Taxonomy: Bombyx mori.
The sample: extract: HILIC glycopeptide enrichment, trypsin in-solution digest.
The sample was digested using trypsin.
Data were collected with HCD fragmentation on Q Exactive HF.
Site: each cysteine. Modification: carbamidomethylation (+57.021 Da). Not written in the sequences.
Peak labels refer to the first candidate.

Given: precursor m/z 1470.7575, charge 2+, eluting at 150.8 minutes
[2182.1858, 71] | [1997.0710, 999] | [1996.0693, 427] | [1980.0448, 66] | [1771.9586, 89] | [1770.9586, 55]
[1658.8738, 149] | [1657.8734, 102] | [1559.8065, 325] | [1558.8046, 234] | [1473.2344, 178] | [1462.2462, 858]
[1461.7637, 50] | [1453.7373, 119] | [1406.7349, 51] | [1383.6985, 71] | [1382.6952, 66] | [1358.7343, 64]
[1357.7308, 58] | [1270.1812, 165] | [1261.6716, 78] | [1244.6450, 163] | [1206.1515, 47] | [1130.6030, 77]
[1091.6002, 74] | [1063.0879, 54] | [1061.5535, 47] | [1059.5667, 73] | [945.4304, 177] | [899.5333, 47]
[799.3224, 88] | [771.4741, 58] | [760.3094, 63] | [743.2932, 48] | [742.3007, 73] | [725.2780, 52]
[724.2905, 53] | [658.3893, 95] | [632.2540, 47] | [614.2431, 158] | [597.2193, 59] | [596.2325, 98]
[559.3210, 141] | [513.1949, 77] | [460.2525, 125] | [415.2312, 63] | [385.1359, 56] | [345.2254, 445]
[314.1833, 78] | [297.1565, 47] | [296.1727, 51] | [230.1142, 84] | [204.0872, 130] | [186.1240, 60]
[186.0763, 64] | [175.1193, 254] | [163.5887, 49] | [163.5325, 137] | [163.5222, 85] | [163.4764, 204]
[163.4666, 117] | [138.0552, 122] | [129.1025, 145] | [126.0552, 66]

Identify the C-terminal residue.
Residue: arginine (R).

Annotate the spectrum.
175.1193 = y1, 345.2254 = y3, 460.2525 = y4, 559.3210 = y5, 658.3893 = y6, 771.4741 = y7, 899.5333 = y8, 1059.5667 = y9, 1130.6030 = y10, 1244.6450 = y11, 1357.7308 = y12, 1558.8046 = y14, 1657.8734 = y15, 1770.9586 = y16, 1996.0693 = y18, 632.2540 = b6, 760.3094 = b7, 945.4304 = b9, 1382.6952 = b13, 1383.6985 = b26^2, 385.1359 = b4-H2O, 513.1949 = b5-H2O, 614.2431 = b6-H2O, 742.3007 = b7-H2O, 743.2932 = b7-NH3, 799.3224 = b8-H2O, 1462.2462 = prec-NH3^2, 186.1240 = int. GK, 230.1142 = int. QT, 314.1833 = int. QGK, 415.2312 = int. TQGK, 1358.7343 = y12 M+1, 1559.8065 = y14 M+1, 1658.8738 = y15 M+1, 1771.9586 = y16 M+1, 1997.0710 = y18 M+1

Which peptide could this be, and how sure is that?
#1 EGTDQTQGKPQLVSNINACQLVVDAVR: 99%

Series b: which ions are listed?
b6, b7, b9, b13 and b26.